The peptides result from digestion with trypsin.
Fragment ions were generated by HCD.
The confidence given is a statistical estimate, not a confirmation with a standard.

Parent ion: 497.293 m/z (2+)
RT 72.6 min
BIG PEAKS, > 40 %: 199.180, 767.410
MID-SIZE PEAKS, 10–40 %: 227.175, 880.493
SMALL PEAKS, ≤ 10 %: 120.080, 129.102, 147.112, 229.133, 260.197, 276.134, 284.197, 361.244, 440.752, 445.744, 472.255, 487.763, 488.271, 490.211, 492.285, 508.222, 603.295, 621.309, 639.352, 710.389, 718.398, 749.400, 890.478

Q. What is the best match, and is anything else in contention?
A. LLGAFMTLK
Conf.: confident

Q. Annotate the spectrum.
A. imm F = 120.080; y1-H2O+ = 129.102; y1+ = 147.112; a2+ = 199.180; b2+ = 227.175; y2+ = 260.197; internal GAF = 276.134; b3+ = 284.197; y3+ = 361.244; y8++ = 440.752; y4+ = 492.285; y5+ = 639.352; y6+ = 710.389; y7-H2O+ = 749.400; y7+ = 767.410; y8+ = 880.493

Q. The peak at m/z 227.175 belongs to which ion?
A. The peak at m/z 227.175 comes from b2+, that is, the first 2 residues (LL), charge 1+.

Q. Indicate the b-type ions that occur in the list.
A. b2 and b3.

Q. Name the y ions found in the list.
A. y1, y2, y3, y4, y5, y6, y7 and y8.